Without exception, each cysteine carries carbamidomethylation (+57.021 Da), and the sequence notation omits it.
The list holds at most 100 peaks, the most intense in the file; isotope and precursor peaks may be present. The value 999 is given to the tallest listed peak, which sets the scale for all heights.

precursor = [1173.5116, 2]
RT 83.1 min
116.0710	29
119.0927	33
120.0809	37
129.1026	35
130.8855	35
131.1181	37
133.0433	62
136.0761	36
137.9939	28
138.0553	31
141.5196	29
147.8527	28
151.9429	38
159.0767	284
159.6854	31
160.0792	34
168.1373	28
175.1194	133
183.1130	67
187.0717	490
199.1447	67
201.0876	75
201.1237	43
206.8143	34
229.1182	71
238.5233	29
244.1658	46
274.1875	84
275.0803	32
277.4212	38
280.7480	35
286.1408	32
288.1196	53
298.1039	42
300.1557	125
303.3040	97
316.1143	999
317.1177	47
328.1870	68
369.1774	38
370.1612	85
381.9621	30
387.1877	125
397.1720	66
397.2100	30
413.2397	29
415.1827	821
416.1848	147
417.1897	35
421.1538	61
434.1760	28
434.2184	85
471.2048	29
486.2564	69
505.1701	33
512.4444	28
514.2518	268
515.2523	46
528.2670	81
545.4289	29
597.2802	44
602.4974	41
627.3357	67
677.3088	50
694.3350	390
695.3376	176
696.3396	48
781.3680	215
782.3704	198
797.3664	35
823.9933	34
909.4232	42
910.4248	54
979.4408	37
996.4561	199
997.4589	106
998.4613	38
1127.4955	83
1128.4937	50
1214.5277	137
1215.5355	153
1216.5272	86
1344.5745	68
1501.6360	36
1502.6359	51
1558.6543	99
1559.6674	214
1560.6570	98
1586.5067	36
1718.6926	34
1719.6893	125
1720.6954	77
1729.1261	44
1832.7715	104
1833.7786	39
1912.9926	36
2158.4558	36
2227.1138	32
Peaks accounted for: none made
Sequence: not identified

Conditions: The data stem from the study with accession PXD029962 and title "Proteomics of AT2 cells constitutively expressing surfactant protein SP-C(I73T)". organism=Mus musculus. The sample was digested using trypsin. MS instrument: Q Exactive HF | fragmentation: HCD.